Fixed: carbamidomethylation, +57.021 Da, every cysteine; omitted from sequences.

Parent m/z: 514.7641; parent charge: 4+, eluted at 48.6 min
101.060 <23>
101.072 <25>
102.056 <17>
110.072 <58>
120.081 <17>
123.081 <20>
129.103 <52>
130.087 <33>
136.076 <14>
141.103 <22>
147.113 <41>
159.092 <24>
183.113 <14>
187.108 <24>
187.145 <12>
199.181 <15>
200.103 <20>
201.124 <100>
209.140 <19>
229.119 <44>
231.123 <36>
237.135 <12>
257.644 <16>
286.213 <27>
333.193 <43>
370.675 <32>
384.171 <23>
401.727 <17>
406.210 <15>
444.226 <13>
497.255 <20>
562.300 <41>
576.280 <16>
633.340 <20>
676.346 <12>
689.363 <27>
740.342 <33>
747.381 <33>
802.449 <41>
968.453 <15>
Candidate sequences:
1. VM[+15.9949]HLQDVEVK[+114.0429]NATQWK (99%)
Molecular formula: C89H142N26O28S; Error: +3.2 ppm; Intensity explained: 51%; Precursor neutral mass: 2055.027 Da; Order taken from the database: V1-H3, Q5-D6, V7-E8, V9-K10, T13-Q14
Explained peaks:
| m/z | ion |
|---|---|
| 110.07 | immonium H |
| 129.10 | y1-H2O |
| 333.19 | y2 |
| 562.30 | y4 |
| 147.11 | y1 |
| 740.34 | b6 |
| 747.38 | y6 |
| 130.09 | y1-NH3 |
| 370.68 | b6²⁺ |
| 101.07 | immonium Q |
| 159.09 | immonium W |
| 384.17 | b3 |
| 633.34 | y5 |
| 497.26 | b4 |
| 102.06 | immonium E |
| 968.45 | b8 |
| 183.11 | b2-CH4SO |
| 444.23 | y3-NH3 |
| 676.35 | b6-CH4SO |

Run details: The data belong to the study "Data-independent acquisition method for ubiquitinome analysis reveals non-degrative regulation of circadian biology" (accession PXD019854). The origin of the sample is Homo sapiens. The sample: strain: U2OS; material: cells; treatment: MG132 (proteasome inhibitor); dose: 10 µM; time: 4 h; medium: DMEM with 10% fetal bovine serum; extract: diGly (K-ε-GG) antibody enrichment; fraction: pool P2. The proteins were cleaved with trypsin. Spectra were recorded on Q Exactive using HCD fragmentation.